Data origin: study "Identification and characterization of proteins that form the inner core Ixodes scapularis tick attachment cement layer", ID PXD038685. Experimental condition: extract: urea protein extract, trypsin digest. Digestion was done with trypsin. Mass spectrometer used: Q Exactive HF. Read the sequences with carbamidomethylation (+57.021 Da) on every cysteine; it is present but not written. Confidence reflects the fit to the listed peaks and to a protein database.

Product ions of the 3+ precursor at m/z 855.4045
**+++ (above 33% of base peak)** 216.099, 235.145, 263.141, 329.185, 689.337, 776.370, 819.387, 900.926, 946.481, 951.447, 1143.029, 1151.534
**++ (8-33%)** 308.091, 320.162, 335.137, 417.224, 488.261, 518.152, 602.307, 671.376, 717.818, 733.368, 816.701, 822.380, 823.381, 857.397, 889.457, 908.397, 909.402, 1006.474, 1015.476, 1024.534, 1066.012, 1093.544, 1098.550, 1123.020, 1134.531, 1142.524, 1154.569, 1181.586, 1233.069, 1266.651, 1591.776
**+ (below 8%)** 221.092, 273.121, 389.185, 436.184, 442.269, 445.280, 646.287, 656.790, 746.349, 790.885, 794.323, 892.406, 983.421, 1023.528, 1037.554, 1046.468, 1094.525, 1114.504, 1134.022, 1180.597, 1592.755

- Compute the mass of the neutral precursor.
  Multiplying (m/z − 1.00728) by 3 gives a neutral mass of 2563.192 Da.

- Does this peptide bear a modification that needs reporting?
  The answer is no.

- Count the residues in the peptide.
  A total of 24 residues.

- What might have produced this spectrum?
  VYGNTQTYGDRESFGLSSNAGANR (confident)

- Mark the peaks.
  {"216.099": "int NT", "221.092": "int YG", "235.145": "a(2)", "263.141": "b(2)", "273.121": "int GNT", "320.162": "b(3)", "335.137": "int YGN", "417.224": "y(4)", "436.184": "int YGNT", "488.261": "y(5)", "602.307": "y(6)", "646.287": "b(6)-NH3", "689.337": "y(7)", "733.368": "y(14)++", "746.349": "b(7)-H2O", "776.370": "y(8)", "790.885": "y(15)++", "819.387": "y(16)++", "822.380": "y(23)+++", "889.457": "y(9)", "892.406": "y(17)-NH3++", "900.926": "y(17)++", "946.481": "y(10)", "951.447": "y(18)++", "1006.474": "y(19)-H2O++", "1015.476": "y(19)++", "1066.012": "y(20)++", "1093.544": "y(11)", "1114.504": "y(21)-NH3++", "1123.020": "y(21)++", "1142.524": "y(22)-H2O++", "1143.029": "y(22)-NH3++", "1151.534": "y(22)++", "1233.069": "y(23)++"}